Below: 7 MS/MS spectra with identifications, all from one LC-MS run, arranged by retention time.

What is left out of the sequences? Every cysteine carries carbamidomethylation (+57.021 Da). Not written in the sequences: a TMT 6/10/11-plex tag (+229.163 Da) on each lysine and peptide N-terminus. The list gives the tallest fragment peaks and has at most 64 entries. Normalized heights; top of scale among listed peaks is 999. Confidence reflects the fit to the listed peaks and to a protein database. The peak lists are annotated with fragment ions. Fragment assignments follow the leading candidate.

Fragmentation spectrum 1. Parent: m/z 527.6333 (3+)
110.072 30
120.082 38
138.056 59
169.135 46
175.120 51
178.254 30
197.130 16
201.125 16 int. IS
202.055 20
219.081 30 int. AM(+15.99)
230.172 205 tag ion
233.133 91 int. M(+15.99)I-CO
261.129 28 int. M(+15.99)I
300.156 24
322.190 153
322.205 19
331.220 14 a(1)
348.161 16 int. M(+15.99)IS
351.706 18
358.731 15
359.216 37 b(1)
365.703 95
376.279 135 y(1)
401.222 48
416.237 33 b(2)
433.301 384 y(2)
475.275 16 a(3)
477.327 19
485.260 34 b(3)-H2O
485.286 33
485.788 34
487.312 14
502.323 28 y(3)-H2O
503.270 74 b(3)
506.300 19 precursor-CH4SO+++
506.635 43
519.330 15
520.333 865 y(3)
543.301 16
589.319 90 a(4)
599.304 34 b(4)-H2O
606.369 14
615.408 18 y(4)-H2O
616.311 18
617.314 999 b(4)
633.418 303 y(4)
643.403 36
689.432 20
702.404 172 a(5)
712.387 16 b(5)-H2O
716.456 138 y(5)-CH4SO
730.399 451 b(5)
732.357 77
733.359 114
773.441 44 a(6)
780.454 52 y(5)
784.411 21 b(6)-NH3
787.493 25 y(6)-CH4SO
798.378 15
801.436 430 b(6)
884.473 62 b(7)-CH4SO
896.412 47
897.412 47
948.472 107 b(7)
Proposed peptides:
  EGSNLAM(+15.99)ISGK: almost certain
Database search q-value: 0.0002 | Organism: Desulfitobacterium hafniense | Order taken from the database: none

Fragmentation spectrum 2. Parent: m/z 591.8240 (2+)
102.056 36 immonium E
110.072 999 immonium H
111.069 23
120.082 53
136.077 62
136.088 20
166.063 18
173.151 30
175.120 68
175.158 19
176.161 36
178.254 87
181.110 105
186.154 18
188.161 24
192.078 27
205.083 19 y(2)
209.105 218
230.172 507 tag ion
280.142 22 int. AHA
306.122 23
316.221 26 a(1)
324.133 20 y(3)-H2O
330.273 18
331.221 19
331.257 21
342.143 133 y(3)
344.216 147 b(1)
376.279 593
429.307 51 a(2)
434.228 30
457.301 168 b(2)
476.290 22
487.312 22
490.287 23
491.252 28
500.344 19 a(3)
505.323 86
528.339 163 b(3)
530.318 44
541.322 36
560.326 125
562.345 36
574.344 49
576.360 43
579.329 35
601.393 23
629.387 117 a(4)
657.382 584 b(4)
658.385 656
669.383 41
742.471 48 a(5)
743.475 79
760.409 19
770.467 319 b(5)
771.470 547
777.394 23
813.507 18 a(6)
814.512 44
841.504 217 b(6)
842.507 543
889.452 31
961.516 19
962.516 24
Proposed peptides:
  NLAELAHAD: almost certain
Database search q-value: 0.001 | Organism: Desulfitobacterium hafniense | Order taken from the database: A8-D9

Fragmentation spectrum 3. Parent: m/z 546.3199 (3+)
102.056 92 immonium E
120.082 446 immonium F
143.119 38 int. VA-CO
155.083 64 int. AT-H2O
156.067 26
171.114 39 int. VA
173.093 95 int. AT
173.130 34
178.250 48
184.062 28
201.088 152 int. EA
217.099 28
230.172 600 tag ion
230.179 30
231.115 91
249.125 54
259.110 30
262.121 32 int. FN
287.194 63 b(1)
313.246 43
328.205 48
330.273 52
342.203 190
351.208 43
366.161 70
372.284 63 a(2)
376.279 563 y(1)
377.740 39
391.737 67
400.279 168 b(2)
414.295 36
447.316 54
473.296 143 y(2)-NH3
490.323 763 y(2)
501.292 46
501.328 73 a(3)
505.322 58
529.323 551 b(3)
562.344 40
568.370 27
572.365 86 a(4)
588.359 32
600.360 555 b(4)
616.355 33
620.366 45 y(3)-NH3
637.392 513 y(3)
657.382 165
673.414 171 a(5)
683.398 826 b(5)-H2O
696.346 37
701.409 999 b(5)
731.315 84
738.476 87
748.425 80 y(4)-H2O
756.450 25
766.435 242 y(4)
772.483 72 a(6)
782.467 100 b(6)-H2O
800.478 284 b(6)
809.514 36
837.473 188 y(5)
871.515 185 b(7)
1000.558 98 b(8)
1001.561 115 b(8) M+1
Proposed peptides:
  GLEATVAEFNK: almost certain
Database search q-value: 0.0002 | Order taken from the database: none

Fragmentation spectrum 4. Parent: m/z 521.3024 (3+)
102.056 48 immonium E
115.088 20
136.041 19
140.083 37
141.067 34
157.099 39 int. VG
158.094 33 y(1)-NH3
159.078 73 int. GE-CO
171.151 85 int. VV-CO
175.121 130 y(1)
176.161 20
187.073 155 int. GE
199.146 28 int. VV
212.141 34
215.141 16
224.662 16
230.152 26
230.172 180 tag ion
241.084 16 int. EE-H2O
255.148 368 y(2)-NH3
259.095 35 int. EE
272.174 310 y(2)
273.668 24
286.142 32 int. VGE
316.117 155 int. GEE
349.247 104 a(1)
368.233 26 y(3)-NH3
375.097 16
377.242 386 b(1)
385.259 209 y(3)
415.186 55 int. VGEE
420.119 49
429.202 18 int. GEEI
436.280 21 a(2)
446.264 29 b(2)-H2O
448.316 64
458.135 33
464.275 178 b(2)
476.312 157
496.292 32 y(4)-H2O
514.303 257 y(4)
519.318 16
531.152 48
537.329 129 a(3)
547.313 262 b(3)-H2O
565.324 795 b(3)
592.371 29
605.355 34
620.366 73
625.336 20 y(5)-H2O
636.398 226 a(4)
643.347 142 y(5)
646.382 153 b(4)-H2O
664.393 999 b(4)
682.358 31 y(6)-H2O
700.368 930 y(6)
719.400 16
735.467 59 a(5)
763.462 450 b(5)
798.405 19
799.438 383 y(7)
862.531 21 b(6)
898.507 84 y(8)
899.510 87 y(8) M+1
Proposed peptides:
  FSTVVVGEEIPR: almost certain
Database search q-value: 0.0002 | Organism: Desulfitobacterium hafniense | Order taken from the database: none

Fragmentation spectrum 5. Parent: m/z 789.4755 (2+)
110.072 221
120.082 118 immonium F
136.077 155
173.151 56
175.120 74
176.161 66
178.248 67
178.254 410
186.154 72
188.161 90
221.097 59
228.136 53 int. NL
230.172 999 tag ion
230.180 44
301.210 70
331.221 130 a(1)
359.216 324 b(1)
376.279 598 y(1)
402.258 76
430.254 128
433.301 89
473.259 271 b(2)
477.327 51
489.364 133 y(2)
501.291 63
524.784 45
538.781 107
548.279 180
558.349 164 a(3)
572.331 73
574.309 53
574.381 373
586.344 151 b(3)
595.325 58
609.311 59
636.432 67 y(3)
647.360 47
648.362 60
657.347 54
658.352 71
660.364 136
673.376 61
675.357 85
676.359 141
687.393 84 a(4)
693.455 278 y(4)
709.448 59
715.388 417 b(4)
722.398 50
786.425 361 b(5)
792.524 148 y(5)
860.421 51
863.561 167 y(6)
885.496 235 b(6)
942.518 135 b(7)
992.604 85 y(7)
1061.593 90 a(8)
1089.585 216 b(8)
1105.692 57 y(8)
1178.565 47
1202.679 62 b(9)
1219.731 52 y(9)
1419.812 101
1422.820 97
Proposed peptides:
  ENLEAVGFIK: almost certain
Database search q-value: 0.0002 | Organism: Desulfitobacterium hafniense | Order taken from the database: none

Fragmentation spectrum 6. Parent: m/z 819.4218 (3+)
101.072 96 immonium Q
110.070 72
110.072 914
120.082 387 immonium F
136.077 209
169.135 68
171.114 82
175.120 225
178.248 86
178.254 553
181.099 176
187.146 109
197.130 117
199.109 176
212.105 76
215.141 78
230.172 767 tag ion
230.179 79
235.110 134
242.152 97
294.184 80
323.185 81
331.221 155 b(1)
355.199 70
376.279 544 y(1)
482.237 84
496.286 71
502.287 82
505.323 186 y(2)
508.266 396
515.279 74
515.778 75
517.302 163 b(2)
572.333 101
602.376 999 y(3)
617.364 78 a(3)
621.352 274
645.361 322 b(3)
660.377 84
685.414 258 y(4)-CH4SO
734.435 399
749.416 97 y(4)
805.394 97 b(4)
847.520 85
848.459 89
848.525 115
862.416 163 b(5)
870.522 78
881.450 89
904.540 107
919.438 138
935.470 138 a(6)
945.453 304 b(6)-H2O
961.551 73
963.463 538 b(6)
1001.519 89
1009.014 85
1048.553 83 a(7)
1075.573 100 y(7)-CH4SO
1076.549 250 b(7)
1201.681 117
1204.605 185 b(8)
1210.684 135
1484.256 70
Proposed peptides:
  TWQCGTIQLDFQM(+15.99)PEK: almost certain
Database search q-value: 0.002 | Organism: Desulfitobacterium hafniense | Order taken from the database: L9-Q12

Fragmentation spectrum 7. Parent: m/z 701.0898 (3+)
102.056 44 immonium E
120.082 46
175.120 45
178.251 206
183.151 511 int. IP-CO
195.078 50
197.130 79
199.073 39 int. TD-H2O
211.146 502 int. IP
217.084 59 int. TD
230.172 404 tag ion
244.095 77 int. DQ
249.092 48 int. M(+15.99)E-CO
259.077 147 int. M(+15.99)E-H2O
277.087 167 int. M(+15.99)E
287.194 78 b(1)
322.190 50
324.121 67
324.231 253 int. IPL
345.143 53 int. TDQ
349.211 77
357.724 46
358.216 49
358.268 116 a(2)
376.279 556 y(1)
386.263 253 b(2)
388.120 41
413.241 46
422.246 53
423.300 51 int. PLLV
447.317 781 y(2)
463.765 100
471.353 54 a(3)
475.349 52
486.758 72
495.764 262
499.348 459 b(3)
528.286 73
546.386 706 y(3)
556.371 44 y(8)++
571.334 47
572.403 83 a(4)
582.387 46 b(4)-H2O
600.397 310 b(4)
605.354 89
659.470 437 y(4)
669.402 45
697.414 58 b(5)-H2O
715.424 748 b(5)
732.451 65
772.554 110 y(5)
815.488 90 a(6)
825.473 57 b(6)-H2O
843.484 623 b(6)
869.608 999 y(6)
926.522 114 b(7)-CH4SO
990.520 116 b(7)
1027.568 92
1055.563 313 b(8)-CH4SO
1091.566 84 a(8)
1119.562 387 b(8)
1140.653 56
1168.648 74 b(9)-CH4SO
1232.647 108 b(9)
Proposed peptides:
  GVLTDQM(+15.99)EIPLLVAK: almost certain
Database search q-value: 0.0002 | Organism: Desulfitobacterium hafniense | Order taken from the database: none

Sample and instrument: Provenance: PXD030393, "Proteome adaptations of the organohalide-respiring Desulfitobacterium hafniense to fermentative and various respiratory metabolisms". Organism of origin: Desulfitobacterium hafniense DCB-2. Experimental condition: strain: DCB-2; material: cells; extract: OFF-Gel peptide fraction; fraction: 02. The protein sample was treated with trypsin for digestion. The measurements used Orbitrap Fusion Lumos as the mass spectrometer and HCD for fragmentation.